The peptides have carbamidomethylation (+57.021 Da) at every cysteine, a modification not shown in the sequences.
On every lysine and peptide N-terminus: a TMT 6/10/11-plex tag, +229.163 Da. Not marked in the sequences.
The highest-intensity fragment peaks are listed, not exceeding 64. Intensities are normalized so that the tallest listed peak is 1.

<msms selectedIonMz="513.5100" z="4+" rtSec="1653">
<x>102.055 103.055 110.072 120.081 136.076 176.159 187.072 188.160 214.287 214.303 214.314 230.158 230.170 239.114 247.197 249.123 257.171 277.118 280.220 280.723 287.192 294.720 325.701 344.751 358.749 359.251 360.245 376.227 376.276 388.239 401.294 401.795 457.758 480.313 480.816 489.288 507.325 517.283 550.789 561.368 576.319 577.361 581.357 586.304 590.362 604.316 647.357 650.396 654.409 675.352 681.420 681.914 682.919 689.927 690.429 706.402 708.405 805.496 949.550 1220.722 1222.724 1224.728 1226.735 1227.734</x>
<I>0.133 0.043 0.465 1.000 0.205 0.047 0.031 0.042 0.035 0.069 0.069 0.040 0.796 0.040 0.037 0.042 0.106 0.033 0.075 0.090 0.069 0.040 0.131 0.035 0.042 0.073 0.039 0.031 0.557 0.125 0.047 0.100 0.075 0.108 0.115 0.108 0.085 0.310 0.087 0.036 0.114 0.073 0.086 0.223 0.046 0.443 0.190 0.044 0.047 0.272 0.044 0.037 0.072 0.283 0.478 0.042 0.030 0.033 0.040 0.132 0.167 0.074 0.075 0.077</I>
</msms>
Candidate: GTESAFEGEYTHHK (90%)
Molecular formula: C85[13C]8H137N21[15N]2O29; Calculated monoisotopic mass: 2050.0162 Da; Share of listed intensity explained: 66%; Bond coverage: 11 of 13; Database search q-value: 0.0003; Organism: Mus musculus; Order not shown by the fragments: F6-E7, G8-E9
Matched peaks: 120.08 (F immonium) | 230.17 (intact tag) | 376.28 (y1) | 110.07 (H immonium) | 604.32 (b4) | 517.28 (b3) | 675.35 (b5) | 586.30 (b4-H2O) | 136.08 (Y immonium) | 647.36 (a5) | 102.06 (E immonium) | 325.70 (y3++) | 388.24 (b2) | 576.32 (a4) | 489.29 (a3) | 257.17 (y2++) | 550.79 (y7++) | 457.76 (y5++) | 359.25 (y1-NH3) | 287.19 (b1) | 650.40 (y3) | 249.12 (internal FE-CO) | 239.11 (internal TH) | 360.25 (a2) | 277.12 (internal FE) | 187.07 (internal EG) | 376.23 (y4++)

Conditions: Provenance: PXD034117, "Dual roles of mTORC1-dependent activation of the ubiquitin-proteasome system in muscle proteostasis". The sample analysed here came from Mus musculus. Conditions of this sample: material: skeletal muscle. Digest: trypsin. The spectra were recorded on Q Exactive HF.